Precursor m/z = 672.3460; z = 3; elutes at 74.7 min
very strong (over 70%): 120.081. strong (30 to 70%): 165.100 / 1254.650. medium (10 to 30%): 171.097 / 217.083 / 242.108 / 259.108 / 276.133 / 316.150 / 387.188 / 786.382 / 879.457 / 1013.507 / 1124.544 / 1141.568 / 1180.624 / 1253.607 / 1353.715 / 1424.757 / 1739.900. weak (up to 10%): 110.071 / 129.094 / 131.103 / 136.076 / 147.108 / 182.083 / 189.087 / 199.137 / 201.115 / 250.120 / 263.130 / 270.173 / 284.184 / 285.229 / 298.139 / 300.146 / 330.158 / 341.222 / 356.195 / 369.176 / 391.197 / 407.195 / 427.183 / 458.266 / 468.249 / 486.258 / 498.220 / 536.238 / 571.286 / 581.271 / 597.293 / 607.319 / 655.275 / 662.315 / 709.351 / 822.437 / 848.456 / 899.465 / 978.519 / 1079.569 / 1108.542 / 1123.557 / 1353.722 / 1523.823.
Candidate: FQSEVAVLQNIIHEMEK (confidence 0.99)
Mods: none; Theoretical neutral mass: 2014.0194 Da; Mass error: -1.6 ppm; Cleavages seen: 11 of 16; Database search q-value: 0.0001
Assigned peaks:
m/z 120.08: immonium F
m/z 1254.65: y10
m/z 1013.51: y8
m/z 217.08: SE internal
m/z 786.38: y6
m/z 1424.76: y12
m/z 276.13: b2
m/z 1141.57: y9
m/z 387.19: SEVA internal
m/z 316.15: SEV internal
m/z 1124.54: y9-NH3
m/z 259.11: b2-NH3
m/z 899.47: y7
m/z 1353.72: y11
m/z 1123.56: y9-H2O
m/z 536.24: y4
m/z 1523.82: y13
m/z 189.09: SE-CO internal
m/z 407.20: y3
m/z 356.20: LQN internal
m/z 110.07: immonium H
m/z 571.29: y9^2
m/z 298.14: SEV-H2O internal
m/z 662.32: b6

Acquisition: The digest was prepared with trypsin.